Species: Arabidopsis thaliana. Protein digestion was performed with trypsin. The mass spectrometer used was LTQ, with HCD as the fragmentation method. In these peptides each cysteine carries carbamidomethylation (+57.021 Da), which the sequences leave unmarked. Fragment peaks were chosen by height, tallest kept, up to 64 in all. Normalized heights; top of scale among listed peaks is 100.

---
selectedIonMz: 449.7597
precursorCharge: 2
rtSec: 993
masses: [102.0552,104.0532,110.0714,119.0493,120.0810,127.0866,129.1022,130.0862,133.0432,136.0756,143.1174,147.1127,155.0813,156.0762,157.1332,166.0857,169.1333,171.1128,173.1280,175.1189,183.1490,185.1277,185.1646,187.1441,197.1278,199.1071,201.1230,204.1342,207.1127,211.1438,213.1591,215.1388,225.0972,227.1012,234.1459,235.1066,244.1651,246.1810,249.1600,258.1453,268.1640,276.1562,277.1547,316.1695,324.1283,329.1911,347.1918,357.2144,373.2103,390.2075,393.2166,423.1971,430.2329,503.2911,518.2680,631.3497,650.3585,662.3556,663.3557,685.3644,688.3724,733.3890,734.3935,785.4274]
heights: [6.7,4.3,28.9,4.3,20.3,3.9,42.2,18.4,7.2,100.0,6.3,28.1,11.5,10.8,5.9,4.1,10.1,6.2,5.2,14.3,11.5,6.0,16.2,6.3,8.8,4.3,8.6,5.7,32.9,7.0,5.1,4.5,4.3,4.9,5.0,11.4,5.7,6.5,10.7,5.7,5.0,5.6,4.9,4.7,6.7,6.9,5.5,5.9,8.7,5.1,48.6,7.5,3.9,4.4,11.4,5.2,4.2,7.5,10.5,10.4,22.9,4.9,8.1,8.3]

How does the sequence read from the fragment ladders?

The precursor, m/z 449.7597 with charge state 2+, has neutral mass 897.505 Da.

y series (read from the C-terminus; start 19.018, water plus a proton):
y1 175.1189: +156.1011 = R
y 518.2680: +343.1491 = an unassigned stretch
y 631.3497: +113.0817 = L/I
y 688.3724: +57.0227 = G
y 785.4274: +97.0550 = P
Last y ion to whole peptide (MH+): 113.08 = L/I

b ladder, starting at 1.007 for a proton, read from the N-terminus:
b2 211.1438: +210.1365 = tentatively L/I + P, order unknown
b3 268.1640: +57.0202 = G

These steps get as far as LPGL<343.1491>R, leaving the gaps open. Each L may be isoleucine.

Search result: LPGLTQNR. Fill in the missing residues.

Gap 343.1491 -> TQN (343.149)
The whole peptide comes to 897.503 Da, against 897.505 measured.

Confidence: 99%
Identified fragments: 175.1189 y1, 518.2680 y4, 631.3497 y5, 688.3724 y6, 785.4274 y7, 393.2166 y7++, 211.1438 b2, 268.1640 b3, 183.1490 a2